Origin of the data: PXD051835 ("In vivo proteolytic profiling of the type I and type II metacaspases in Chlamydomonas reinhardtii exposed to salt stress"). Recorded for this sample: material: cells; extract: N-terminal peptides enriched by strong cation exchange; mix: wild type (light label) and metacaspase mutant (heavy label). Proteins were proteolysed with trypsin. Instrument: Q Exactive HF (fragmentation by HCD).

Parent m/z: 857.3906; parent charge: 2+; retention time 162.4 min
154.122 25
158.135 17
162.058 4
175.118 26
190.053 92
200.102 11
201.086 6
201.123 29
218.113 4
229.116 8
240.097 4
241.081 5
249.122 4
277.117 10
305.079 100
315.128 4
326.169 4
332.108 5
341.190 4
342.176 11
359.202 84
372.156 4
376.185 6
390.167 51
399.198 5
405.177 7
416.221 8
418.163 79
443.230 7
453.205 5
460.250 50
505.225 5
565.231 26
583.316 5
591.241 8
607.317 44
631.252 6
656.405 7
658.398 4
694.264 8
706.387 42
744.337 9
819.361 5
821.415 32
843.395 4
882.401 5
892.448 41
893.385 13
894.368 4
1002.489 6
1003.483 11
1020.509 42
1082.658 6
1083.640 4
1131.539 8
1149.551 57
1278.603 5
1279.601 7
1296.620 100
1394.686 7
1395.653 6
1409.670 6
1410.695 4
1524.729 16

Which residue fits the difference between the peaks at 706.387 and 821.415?
The gap amounts to 115.028; the matching residue is aspartate (D) at residue mass 115.027.

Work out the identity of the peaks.
a1 = 162.058, y1 = 175.118, b1 = 190.053, int. QA = 200.102, int. DI-CO = 201.123, int. DI = 229.116, b2-CH4SO = 241.081, int. FT = 249.122, int. FE = 277.117, b2 = 305.079, int. QAD = 315.128, y3-H2O = 341.190, y3-NH3 = 342.176, y3 = 359.202, int. DIF = 376.185, a3 = 390.167, int. FEQ = 405.177, b3 = 418.163, y4 = 460.250, int. DIFE = 505.225, b4 = 565.231, y5 = 607.317, y6 = 706.387, y7 = 821.415, y8 = 892.448, y9-H2O = 1002.489, y9-NH3 = 1003.483, y9 = 1020.509, y10-H2O = 1131.539, y10 = 1149.551, y11-H2O = 1278.603, y11-NH3 = 1279.601, y11 = 1296.620, y13 = 1524.729

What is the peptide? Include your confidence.
[Acetyl]-M[Oxidation]DIFEQADVFTPSR (prob. 99%)

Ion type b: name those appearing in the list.
b1, b2, b3 and b4.